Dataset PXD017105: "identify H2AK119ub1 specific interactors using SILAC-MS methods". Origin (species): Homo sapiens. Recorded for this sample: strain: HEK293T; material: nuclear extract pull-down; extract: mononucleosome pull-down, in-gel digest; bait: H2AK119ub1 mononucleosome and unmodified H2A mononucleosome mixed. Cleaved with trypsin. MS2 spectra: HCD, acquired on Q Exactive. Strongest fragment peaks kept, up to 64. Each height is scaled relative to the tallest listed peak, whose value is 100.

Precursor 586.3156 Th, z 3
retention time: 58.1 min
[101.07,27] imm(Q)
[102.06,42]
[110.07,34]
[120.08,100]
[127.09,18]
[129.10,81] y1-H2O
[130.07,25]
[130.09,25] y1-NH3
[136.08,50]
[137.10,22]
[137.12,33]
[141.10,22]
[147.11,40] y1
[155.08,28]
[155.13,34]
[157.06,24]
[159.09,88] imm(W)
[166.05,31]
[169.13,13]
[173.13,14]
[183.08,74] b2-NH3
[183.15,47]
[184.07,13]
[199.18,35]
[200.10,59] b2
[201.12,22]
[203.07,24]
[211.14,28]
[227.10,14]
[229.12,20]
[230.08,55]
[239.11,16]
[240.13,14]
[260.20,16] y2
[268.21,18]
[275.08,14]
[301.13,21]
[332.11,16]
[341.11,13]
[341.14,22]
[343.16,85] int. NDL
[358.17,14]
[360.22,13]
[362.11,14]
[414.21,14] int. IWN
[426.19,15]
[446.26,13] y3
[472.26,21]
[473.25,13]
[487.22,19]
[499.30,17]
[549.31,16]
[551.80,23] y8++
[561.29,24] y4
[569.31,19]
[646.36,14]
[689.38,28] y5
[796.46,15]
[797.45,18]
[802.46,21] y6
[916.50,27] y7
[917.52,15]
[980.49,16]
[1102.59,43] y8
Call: AQNDLIWNIKDE(cam)LK (more likely than not) / AQNDLIWNIKD(cam)ELK (less likely)
Positional isomers that this scan does not fully resolve.
Protein match: Poly [ADP-ribose] polymerase 1 (PARP1, P09874)
Protein positions: 240-253
Taxon: Homo sapiens